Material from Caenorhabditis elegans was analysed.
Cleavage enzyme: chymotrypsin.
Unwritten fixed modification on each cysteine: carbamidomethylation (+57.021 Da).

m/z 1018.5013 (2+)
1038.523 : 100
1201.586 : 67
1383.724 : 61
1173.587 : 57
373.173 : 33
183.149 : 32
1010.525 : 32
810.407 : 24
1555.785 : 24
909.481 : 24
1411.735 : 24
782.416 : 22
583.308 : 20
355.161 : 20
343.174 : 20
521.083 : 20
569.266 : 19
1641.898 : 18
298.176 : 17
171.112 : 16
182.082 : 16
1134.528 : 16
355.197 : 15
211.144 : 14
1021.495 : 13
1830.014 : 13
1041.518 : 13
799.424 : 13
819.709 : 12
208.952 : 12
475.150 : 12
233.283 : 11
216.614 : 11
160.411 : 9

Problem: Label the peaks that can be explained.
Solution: y1 +Y = 182.082; b3 +EGR = 343.174; b5 +PE = 569.266; b7 +QI = 810.407; b8 +V = 909.481; b9 +E = 1038.523; b10 +Y = 1201.586; b12 +PI = 1411.735; b14 +SG = 1555.785; b9-NH3 = 1021.495; a7 = 782.416; a9 = 1010.525; a10 = 1173.587; a12 = 1383.724; PIS internal = 298.176; PEQ internal = 355.161; PISG internal = 355.197; SGID internal = 373.173; PISGID internal = 583.308

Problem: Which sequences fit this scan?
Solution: EGRPEQIVEYPISGIDAY - secure

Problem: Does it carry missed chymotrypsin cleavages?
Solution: Missed sites: 0.